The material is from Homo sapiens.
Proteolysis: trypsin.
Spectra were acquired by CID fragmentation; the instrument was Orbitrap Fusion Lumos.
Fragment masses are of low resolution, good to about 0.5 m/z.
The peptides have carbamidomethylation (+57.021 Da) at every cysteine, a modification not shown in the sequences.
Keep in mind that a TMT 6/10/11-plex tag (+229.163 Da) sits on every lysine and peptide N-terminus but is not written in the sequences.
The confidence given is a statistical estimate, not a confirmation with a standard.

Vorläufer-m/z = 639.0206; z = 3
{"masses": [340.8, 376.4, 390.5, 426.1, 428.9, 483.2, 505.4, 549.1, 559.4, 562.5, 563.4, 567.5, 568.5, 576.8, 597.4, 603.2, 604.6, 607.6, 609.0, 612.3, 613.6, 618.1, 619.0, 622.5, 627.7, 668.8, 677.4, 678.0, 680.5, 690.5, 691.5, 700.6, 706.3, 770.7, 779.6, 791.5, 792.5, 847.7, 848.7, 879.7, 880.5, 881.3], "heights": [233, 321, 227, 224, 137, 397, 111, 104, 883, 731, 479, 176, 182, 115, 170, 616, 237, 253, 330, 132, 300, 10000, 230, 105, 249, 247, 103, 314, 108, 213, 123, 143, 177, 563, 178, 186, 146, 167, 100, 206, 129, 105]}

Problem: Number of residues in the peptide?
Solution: A total of 13 residues.

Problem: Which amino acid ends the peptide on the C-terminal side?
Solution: Lysine, written K.

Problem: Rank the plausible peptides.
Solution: VTHLVANCTQGEK [0.99]

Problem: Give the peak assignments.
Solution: y1 = 376.4, y3 = 562.5, y4 = 690.5, y9++ = 618.1, b4++ = 340.8, b5++ = 390.5, b6++ = 426.1, b9++ = 613.6, y4 iso1 = 691.5

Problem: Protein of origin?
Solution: Protein ECT2 (ECT2, Q9H8V3), residues 214 to 226.

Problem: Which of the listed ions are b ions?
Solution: b4, b5, b6 and b9.

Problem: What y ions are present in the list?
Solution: y1, y3, y4 and y9.